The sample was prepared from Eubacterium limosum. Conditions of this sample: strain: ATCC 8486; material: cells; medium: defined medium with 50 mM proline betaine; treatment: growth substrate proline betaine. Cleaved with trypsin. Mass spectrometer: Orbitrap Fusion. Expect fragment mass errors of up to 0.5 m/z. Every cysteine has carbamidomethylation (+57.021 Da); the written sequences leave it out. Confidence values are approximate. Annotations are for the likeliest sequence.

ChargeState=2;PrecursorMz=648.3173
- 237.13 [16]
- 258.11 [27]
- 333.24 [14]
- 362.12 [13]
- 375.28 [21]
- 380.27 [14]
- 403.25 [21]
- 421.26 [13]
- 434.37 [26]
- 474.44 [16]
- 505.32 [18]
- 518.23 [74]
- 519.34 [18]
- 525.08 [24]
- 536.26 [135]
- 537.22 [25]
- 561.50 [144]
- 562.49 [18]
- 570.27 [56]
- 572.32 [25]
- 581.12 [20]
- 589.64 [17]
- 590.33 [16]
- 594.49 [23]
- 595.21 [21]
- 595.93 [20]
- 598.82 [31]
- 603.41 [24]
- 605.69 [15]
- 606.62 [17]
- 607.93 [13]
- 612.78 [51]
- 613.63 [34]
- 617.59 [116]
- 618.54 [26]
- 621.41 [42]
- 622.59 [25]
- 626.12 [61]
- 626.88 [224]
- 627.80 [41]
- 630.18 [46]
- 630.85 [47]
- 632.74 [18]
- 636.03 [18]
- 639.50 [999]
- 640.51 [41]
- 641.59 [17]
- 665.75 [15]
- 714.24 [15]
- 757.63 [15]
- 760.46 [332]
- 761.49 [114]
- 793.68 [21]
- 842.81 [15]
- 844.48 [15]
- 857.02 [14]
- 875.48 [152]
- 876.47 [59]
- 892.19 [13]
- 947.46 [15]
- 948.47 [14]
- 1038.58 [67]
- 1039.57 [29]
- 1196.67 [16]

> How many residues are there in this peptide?
12 residues.

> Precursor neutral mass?
1294.620 Da, from (m/z − 1.00728) × 2.

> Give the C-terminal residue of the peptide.
Lysine, written K.

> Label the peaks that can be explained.
639.50 -> p-H2O(2+), 760.46 -> y(7), 875.48 -> y(8), 561.50 -> y(10)-H2O(2+), 536.26 -> b(5), 761.49 -> y(7) M+1, 518.23 -> b(5)-H2O, 1038.58 -> y(9), 876.47 -> y(8) M+1, 570.27 -> y(10)(2+), 598.82 -> y(11)(2+), 1039.57 -> y(9) M+1, 258.11 -> b(3), 434.37 -> y(3), 537.22 -> b(5) M+1, 403.25 -> b(4)-H2O, 505.32 -> y(4), 519.34 -> b(5)-H2O M+1, 333.24 -> y(2)

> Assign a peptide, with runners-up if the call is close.
VGTYDPSAATWK (prob. 99%)

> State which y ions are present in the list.
y2, y3, y4, y7, y8, y9, y10 and y11.

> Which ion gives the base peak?
m/z 639.50 is p-H2O(2+): the whole peptide after loss of water.

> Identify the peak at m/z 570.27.
Peak m/z 570.27 -> y(10)(2+): the last 10 residues (TYDPSAATWK), charge 2+.